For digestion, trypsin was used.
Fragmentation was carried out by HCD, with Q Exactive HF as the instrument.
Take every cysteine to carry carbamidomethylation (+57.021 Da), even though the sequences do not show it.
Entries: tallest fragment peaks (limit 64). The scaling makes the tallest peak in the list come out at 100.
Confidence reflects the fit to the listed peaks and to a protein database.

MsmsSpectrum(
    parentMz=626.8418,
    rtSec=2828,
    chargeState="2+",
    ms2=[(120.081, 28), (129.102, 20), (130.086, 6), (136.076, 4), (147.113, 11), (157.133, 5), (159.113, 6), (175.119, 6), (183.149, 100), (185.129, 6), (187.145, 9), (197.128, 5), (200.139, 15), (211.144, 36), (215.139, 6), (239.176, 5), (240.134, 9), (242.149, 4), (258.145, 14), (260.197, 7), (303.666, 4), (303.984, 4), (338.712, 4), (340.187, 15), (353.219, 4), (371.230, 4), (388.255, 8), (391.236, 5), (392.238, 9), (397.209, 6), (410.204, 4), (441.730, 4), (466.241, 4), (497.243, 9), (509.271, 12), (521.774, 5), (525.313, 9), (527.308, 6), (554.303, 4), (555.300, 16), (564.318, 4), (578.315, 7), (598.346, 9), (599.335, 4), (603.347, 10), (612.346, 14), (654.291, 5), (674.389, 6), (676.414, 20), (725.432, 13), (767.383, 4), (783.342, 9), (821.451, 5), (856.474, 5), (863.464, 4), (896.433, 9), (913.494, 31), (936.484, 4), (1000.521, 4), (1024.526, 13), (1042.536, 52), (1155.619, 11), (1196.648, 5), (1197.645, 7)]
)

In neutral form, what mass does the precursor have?
1251.669 Da = 2 × (m/z − 1.00728).

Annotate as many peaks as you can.
147.113: y1 +K; 260.197: y2 +L; 388.255: y3 +Q; 525.313: y4 +H; 612.346: y5 +S; 725.432: y6 +L; 856.474: y7 +M; 913.494: y8 +G; 1042.536: y9 +E; 521.774: y9(2+); 1155.619: y10 +I; 578.315: y10(2+); 211.144: b2 +PI; 340.187: b3 +E; 397.209: b4 +G; 497.243: b9(2+); 129.102: y1-H2O; 130.086: y1-NH3; 371.230: y3-NH3; 1024.526: y9-H2O; 183.149: a2; 242.149: internal QL; 466.241: internal LSHQ

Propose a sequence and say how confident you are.
1. PIEGMLSHQLK (99%)

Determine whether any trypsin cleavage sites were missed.
None were missed.

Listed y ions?
y1, y2, y3, y4, y5, y6, y7, y8, y9 and y10.

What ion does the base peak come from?
The ion a2 accounts for m/z 183.149: the first 2 residues (PI), charge 1+, minus CO.

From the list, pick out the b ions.
b2, b3, b4 and b9.